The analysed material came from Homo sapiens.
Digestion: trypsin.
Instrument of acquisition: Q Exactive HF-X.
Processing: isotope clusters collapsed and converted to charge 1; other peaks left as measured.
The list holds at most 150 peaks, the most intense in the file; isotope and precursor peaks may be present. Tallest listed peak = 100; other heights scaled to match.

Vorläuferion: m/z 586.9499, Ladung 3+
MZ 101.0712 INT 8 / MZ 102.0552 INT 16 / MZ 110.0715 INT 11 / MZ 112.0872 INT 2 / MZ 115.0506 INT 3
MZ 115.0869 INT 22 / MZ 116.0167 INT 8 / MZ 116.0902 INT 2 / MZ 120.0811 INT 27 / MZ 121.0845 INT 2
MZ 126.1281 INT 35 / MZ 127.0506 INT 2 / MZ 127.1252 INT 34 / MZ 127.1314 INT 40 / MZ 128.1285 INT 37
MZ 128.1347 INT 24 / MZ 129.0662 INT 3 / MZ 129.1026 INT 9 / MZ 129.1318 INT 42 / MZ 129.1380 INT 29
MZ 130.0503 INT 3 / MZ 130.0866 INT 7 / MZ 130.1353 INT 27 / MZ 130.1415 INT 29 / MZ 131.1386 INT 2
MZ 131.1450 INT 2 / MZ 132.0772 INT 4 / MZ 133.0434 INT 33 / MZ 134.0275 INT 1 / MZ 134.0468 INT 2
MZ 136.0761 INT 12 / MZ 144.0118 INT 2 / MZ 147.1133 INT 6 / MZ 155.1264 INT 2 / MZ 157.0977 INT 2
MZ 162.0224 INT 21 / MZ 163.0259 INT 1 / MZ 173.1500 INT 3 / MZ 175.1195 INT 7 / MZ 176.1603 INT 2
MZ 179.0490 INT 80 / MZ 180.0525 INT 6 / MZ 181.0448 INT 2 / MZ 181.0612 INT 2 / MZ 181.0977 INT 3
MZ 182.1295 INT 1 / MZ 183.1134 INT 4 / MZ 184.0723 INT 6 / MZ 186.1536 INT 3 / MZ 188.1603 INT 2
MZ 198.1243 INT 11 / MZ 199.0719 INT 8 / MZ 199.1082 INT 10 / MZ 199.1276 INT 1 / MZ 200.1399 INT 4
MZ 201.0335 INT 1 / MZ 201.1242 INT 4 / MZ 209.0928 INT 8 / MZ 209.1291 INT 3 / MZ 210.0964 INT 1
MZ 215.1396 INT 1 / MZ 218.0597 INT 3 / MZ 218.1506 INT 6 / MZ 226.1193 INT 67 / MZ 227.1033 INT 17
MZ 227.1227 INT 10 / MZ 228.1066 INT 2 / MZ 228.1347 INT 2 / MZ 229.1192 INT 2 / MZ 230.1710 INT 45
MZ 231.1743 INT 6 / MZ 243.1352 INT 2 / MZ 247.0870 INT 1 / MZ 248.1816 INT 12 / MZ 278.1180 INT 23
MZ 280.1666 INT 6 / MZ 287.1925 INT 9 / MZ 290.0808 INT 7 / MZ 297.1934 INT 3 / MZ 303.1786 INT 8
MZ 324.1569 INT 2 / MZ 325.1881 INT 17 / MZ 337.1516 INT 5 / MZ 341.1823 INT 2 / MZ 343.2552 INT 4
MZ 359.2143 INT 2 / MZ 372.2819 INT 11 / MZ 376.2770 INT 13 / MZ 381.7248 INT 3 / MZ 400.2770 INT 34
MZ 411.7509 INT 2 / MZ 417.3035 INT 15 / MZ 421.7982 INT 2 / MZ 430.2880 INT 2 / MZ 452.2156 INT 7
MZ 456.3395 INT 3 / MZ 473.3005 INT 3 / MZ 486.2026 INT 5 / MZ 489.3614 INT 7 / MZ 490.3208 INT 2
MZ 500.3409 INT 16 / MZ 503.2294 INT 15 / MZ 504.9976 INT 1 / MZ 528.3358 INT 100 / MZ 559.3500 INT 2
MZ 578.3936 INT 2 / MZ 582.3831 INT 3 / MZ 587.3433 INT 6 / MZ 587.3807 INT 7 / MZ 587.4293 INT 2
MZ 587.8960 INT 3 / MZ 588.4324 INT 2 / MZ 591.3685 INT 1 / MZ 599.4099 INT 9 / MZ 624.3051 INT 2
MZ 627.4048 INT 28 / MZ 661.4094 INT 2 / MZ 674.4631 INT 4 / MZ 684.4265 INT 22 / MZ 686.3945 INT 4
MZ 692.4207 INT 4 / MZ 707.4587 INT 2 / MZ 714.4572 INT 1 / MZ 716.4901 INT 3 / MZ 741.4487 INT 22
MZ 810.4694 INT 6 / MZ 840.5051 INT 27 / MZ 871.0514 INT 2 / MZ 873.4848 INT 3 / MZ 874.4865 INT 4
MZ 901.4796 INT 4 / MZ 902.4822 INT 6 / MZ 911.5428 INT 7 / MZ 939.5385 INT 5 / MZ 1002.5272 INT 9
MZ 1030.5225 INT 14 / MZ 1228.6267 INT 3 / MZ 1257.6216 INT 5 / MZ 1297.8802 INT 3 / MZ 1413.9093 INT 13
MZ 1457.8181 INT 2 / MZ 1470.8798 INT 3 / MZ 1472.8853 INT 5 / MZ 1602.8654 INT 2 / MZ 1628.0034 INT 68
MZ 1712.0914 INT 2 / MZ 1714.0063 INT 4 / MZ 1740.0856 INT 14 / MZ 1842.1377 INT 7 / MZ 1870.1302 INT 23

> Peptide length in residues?
It contains 14 residues.

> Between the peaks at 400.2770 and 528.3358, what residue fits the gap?
The observed gap, 128.0588, agrees with the residue mass of glutamine (Q), 128.0586.

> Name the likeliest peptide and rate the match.
(tmt)-GLQVGGC(cam)EPEPQVC(cam)
Certainty: 99%

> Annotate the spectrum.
[(528.3358, "b3"), (179.0490, "y1"), (230.1710, "whole tag"), (129.1318, "tag reporter"), (127.1314, "tag reporter"), (128.1285, "tag reporter"), (126.1281, "tag reporter"), (127.1252, "tag reporter"), (400.2770, "b2"), (133.0434, "Imm-C(cam)"), (129.1380, "tag reporter"), (130.1415, "tag reporter"), (627.4048, "b4"), (130.1353, "tag reporter"), (128.1347, "tag reporter"), (278.1180, "y2"), (741.4487, "b6"), (684.4265, "b5"), (325.1881, "internal-PQV"), (500.3409, "a3"), (102.0552, "Imm-E"), (503.2294, "y4"), (1030.5225, "b8"), (372.2819, "a2"), (287.1925, "b1"), (1002.5272, "a8"), (599.4099, "a4"), (101.0712, "Imm-Q"), (452.2156, "internal-PEPQ"), (180.0525, "y1 13C"), (231.1743, "whole tag 13C"), (486.2026, "y4-17"), (901.4796, "b7"), (873.4848, "a7"), (324.1569, "internal-PEP"), (131.1450, "tag reporter"), (134.0468, "Imm-C(cam) 13C"), (131.1386, "tag reporter")]

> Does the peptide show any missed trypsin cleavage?
No missed cleavages.

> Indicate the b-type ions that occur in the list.
b1, b2, b3, b4, b5, b6, b7 and b8.

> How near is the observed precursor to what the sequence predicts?
Theoretical m/z = 586.9499, thus error = 0.0 ppm.